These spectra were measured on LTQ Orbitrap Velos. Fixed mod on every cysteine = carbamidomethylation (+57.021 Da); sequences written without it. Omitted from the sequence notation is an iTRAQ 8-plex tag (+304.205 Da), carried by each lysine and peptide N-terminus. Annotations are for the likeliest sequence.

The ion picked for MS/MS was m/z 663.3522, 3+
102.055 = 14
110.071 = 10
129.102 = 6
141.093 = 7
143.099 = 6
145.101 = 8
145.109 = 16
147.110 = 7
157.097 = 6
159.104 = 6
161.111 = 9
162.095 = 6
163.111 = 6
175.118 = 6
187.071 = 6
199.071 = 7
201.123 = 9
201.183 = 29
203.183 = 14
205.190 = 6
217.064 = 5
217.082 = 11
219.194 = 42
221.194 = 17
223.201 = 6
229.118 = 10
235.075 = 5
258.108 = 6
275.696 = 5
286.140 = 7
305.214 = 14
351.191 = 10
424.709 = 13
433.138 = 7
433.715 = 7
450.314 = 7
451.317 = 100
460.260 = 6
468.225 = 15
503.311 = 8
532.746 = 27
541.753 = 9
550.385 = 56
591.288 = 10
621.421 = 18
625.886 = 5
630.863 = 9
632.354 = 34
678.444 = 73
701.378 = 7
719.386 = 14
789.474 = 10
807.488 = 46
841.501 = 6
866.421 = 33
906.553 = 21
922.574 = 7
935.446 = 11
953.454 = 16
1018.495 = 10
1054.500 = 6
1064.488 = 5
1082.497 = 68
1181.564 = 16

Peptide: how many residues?
13 residues.

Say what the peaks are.
y1 451.317, y2 550.385, y2++ 275.696, y3 621.421, y4 678.444, y5 807.488, y6 906.553, b2 503.311, b3 632.354, b4 719.386, b5 866.421, b6 953.454, b7 1082.497, b8 1181.564, y5-H2O 789.474, b4-H2O 701.378, b6-H2O 935.446, b7-CH4SO 1018.495, b7-H2O 1064.488, a7 1054.500, int EG 187.071, int ES-H2O 199.071, int EV-CO 201.123, int SM[Oxidation]-H2O 217.064, int ES 217.082, int EV 229.118, int SM[Oxidation] 235.075, int EGA 258.108, int VEG 286.140, imm E 102.055, tag ion 305.214

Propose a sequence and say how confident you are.
PTESM[Oxidation]SEVEGAVK (very high, 99%)

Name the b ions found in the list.
b2, b3, b4, b5, b6, b7 and b8.

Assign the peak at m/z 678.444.
The annotation at m/z 678.444 is y4, which stands for the last 4 residues (GAVK), charge 1+.

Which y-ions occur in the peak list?
y1, y2, y3, y4, y5 and y6.

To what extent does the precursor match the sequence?
Theory gives m/z 663.3537; the error is then -2.3 ppm.